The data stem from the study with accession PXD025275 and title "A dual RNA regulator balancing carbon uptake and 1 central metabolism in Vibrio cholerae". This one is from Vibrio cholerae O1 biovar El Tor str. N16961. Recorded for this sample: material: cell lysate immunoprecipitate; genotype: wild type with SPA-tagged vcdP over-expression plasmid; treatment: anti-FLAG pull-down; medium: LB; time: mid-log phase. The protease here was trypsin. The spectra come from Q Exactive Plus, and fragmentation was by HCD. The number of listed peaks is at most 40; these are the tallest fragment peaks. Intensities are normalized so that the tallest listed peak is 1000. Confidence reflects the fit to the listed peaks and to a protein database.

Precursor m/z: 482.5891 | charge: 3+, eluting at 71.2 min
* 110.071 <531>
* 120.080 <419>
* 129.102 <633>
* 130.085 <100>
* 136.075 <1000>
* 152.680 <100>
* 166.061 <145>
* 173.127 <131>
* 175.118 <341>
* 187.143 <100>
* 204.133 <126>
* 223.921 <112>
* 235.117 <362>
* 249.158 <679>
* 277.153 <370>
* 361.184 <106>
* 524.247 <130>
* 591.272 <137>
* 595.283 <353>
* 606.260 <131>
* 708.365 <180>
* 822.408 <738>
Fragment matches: y1+ (175.118), y3+ (361.184), y4+ (524.247), y5+ (595.283), y6+ (708.365), y7+ (822.408), b2+ (277.153), a2+ (249.158), int PH (235.117), immonium H (110.071), immonium Y (136.075)
Sequence: LYIPHNLAYGER (confidence 99%)
Mods: none
Calculated monoisotopic mass: 1444.7463 Da
Precursor error: -0.6 ppm
Bonds covered: 7 of 11
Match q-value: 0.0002